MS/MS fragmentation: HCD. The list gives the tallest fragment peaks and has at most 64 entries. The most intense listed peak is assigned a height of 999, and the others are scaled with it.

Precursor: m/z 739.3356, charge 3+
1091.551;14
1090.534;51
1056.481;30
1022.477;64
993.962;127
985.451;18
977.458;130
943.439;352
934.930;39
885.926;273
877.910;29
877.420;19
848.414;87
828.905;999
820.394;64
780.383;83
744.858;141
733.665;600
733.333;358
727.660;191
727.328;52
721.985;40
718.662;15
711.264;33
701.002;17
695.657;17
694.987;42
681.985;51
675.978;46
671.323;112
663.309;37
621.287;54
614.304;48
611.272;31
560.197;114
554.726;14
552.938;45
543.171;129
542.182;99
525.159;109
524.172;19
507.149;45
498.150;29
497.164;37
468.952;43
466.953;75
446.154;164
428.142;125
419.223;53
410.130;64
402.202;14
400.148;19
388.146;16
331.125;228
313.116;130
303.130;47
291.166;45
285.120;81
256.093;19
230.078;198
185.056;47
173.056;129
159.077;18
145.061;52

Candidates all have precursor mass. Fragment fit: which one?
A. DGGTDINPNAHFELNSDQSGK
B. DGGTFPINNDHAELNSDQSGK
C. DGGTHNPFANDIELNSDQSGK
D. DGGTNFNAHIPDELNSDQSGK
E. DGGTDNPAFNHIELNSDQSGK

The answer is E.

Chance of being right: 99%
What each peak is: 145.06: a2, 159.08: int(GT), 173.06: b2, 230.08: b3, 291.17: y3, 303.13: a4, 313.12: b4-18, 331.13: b4, 388.15: int(GTDN), 402.20: y4-17, 419.22: y4, 428.14: b5-18, 446.15: b5, 542.18: b6-18, 543.17: b6-17, 554.73: b11-18^2+, 560.20: b6, 611.27: b12-18^2+, 614.30: y11^2+, 621.29: y6, 671.32: y12^2+, 681.99: y19^3+, 711.26: b8-17, 733.33: p-18^3+, 733.67: p-17^3+, 744.86: y13^2+, 780.38: y14^2+, 820.39: y15-17^2+, 828.91: y15^2+, 848.41: y8, 877.42: y16-17^2+, 885.93: y16^2+, 934.93: y17-17^2+, 943.44: y17^2+, 977.46: y9, 985.45: y18-17^2+, 993.96: y18^2+, 1022.48: y19^2+, 1090.53: y10